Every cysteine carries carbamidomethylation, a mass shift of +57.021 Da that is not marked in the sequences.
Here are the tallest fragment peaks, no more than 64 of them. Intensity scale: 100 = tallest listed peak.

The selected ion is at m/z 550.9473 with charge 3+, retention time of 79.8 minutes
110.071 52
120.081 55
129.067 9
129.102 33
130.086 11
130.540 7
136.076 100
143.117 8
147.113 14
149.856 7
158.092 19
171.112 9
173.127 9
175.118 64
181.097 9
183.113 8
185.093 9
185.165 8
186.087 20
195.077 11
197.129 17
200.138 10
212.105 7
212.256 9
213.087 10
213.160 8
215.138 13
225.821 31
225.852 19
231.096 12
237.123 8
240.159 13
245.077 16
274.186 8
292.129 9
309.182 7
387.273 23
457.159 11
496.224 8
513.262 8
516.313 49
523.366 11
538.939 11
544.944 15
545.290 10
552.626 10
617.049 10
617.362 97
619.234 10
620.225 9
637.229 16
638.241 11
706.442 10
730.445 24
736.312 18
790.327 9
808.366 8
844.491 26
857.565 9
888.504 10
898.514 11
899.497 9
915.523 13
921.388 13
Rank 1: QTDEYVANLTELVR (99%)
Modifications: none | Share of listed intensity explained: 57% | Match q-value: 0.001 | From protein: SWI/SNF-related matrix-associated actin-dependent regulator of chromatin subfamily A member 4 (SMARCA4, P51532) | Location: 556-569 | Precursor neutral mass: 1649.820 Da | Termini: one end was not made by the enzyme
Peaks accounted for: 175.118 is y1, 274.186 is y2, 387.273 is y3, 516.313 is y4, 617.362 is y5, 309.182 is y5^2, 730.445 is y6, 844.491 is y7, 915.523 is y8, 736.312 is b6, 921.388 is b8, 158.092 is y1-17, 212.105 is b2-18, 213.087 is b2-17, 457.159 is b4-17, 619.234 is b5-18, 620.225 is b5-17, 790.327 is b7-17, 544.944 is precursor-18^3, 143.117 is internal VA-28, 171.112 is internal VA, 185.165 is internal LV-28, 186.087 is internal AN, 197.129 is internal LT-18, 213.160 is internal LV, 215.138 is internal LT, 231.096 is internal TE, 245.077 is internal DE, 136.076 is imm(Y)

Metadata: The sample was obtained from Homo sapiens. Sample conditions: strain: Expi293F; material: purified recombinant PBAF complex bound to acetylated nucleosome; treatment: DSS cross-linking with ADP-BeF3. Cleaved with trypsin. Spectra were recorded on Q Exactive using HCD fragmentation.